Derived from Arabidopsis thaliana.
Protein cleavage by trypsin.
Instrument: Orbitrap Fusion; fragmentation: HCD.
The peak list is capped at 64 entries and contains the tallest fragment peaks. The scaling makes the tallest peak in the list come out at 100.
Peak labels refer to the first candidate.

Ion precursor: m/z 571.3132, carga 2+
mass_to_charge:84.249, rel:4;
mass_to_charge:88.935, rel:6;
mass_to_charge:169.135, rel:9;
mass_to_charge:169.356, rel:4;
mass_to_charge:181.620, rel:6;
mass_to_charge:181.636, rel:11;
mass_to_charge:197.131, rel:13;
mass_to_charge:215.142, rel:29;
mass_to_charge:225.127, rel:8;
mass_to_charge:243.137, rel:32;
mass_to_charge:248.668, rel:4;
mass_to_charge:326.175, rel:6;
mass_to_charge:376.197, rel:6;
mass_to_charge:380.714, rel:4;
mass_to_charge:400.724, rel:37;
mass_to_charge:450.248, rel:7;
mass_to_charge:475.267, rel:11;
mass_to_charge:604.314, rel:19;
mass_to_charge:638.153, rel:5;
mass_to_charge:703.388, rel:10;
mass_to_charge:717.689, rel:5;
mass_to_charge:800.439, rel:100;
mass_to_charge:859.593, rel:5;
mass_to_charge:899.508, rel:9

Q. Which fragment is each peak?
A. {"376.197": "y4", "475.267": "y5 +V", "604.314": "y6 +E", "703.388": "y7 +V", "800.439": "y8 +P", "400.724": "y8++", "899.508": "y9 +V", "243.137": "b2 +EI", "225.127": "b2-H2O", "215.142": "a2", "169.135": "internal-VP-CO", "197.131": "internal-VP", "326.175": "internal-PVE"}

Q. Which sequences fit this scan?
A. EIVPVEVSGGR - very strong

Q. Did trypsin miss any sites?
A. Missed sites: 0.